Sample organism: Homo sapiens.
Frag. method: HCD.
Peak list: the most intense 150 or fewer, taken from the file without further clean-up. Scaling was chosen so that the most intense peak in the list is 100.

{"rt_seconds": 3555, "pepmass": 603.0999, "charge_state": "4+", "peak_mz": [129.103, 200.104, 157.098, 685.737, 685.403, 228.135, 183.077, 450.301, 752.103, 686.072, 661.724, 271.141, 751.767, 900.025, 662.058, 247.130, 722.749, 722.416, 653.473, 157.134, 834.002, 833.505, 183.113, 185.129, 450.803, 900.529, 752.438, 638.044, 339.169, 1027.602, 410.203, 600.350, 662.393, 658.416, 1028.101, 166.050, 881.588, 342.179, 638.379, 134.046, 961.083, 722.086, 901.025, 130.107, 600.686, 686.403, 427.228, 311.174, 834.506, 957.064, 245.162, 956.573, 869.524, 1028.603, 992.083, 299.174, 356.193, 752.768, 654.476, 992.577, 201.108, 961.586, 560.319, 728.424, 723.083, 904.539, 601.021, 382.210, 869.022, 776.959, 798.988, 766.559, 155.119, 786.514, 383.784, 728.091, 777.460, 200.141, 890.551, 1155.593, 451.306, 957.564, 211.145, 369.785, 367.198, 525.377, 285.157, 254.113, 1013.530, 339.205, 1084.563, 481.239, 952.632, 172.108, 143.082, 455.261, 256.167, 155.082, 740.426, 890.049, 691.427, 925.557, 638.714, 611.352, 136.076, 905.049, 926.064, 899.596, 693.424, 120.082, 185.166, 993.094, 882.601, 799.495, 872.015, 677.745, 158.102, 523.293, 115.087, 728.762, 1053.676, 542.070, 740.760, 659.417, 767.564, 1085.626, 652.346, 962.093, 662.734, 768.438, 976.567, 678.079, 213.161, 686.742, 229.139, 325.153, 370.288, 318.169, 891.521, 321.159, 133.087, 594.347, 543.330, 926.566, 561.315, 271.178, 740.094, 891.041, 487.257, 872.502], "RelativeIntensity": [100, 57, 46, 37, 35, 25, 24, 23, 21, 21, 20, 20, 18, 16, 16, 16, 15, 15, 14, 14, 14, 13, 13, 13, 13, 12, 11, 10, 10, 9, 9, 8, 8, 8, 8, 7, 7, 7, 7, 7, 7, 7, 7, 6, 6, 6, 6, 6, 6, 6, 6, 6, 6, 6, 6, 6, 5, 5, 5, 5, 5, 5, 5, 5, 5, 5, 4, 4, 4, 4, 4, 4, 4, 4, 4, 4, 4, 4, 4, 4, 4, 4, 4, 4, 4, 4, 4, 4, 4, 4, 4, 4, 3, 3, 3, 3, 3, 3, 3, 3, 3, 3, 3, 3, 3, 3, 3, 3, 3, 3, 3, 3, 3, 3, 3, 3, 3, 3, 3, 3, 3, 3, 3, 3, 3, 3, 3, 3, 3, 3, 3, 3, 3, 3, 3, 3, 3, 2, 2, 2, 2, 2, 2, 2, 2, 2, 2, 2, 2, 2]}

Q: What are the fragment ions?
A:
134.046: y1+ +D
247.130: y2+ +I
318.169: y3+ +A
658.416: y6+ +KVL
786.514: y7+ +K
899.596: y8+ +L
450.301: y8++
543.330: y10++ +AD
693.424: y13++ +KAT
900.025: y17++
600.350: y17+++
956.573: y18++ +L
638.044: y18+++
992.083: y19++ +A
661.724: y19+++
1027.602: y20++ +A
685.403: y20+++
728.091: y21+++ +Q
751.767: y22+++ +A
157.098: b2+ +GV
228.135: b3+ +A
356.193: b4+ +Q
427.228: b5+ +A
611.352: b7+ +AL
881.588: y8-H2O+
339.169: b4-NH3+
410.203: b5-NH3+
481.239: b6-NH3+
129.103: a2+
200.141: a3+
115.087: int AA-CO
143.082: int AA
157.134: int AL-CO
172.108: int AQ-CO
185.129: int AL
185.166: int VL-CO
200.104: int AQ
213.161: int VL
256.167: int AAL
271.141: int AQA
285.157: int LGN
299.174: int VAQ
342.179: int AQAA
130.107: a2+ isotope
158.102: b2+ isotope
201.108: int AQ isotope
229.139: b3+ isotope
450.803: y8++ isotope
451.306: y8++ 2nd isotope
600.686: y17+++ isotope
601.021: y17+++ 2nd isotope
638.379: y18+++ isotope
638.714: y18+++ 2nd isotope
659.417: y6+ isotope
662.058: y19+++ isotope
662.393: y19+++ 2nd isotope
685.737: y20+++ isotope
686.072: y20+++ 2nd isotope
686.403: y20+++ 3rd isotope
728.424: y21+++ isotope
728.762: y21+++ 2nd isotope
752.103: y22+++ isotope
752.438: y22+++ 2nd isotope
752.768: y22+++ 3rd isotope
900.529: y17++ isotope
901.025: y17++ 2nd isotope
992.577: y19++ isotope
1028.101: y20++ isotope
1028.603: y20++ 2nd isotope

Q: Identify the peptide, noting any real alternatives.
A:
* GVAQAALGNLEKATADLKKVLAID (confident)

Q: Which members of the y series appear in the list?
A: y1, y2, y3, y6, y7, y8, y10, y13, y17, y18, y19, y20, y21 and y22.

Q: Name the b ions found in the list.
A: b2, b3, b4, b5 and b7.

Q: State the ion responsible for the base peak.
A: The ion a2+ accounts for m/z 129.103: the first 2 residues (GV), charge 1+, minus CO.

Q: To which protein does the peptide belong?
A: FK506-binding protein-like (FKBPL, Q9UIM3), residues 293 to 316.